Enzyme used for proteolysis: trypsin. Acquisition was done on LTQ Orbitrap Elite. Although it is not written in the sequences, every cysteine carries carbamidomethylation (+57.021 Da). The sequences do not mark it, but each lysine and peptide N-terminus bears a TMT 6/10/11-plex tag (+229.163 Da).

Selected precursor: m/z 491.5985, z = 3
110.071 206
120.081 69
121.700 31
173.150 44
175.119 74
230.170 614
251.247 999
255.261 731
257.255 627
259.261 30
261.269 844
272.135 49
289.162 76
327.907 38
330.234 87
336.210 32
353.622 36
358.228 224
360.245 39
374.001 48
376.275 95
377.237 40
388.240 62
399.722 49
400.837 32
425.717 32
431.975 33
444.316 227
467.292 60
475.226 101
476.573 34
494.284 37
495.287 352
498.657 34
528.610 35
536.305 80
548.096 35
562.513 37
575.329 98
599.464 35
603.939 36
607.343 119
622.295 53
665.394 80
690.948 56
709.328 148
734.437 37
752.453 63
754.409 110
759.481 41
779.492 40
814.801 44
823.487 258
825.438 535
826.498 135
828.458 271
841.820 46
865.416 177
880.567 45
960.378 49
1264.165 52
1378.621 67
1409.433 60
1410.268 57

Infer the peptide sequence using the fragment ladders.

Precursor m/z 491.5985 at 3+ works out to 1471.774 Da neutral mass.

y ladder (C-terminus first), start = water + proton (19.018):
y1 175.119: +156.101 = R
y2 289.162: +114.043 = N
y 475.226: +186.064 = maybe W, or A + D, or E + G; order not shown
y 622.295: +147.069 = F
y 709.328: +87.033 = S
y 865.416: +156.088 = maybe R, or G + V; order not shown
Spacing between the final y ion and MH+: 607.36 = an unread stretch

From a start of one proton (1.007), the b ions read from the N-terminal end:
b1 358.228: +357.221 = Q with the terminal +229.16
b2 495.287: +137.059 = H
b4 665.394: +170.107 = maybe A + V, or G + L/I; order not shown

Joining the ladders at b 495.287 and y 865.416: 113.09 = L/I
Joining the ladders at b 665.394 and y 865.416: 57.02 = G
Joining the ladders at b 665.394 and y 709.328: 99.07 = V

So far the sequence reads QHLGVSF[186.064]NR, with masses in place of the unread parts. Each L may be isoleucine.

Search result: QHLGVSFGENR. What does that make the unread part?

The gap of 186.064 is GE, calculated 186.064.
Whole peptide: calculated 1471.773 Da, measured 1471.774.

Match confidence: high
Fragment assignments: immonium H = 110.07; immonium F = 120.08; y1 = 175.12; whole tag = 230.17; y2-NH3 = 272.14; y2 = 289.16; a1 = 330.23; b1 = 358.23; a2 = 467.29; y4 = 475.23; b2 = 495.29; y5 = 622.30; b4 = 665.39; y6 = 709.33; y8 = 865.42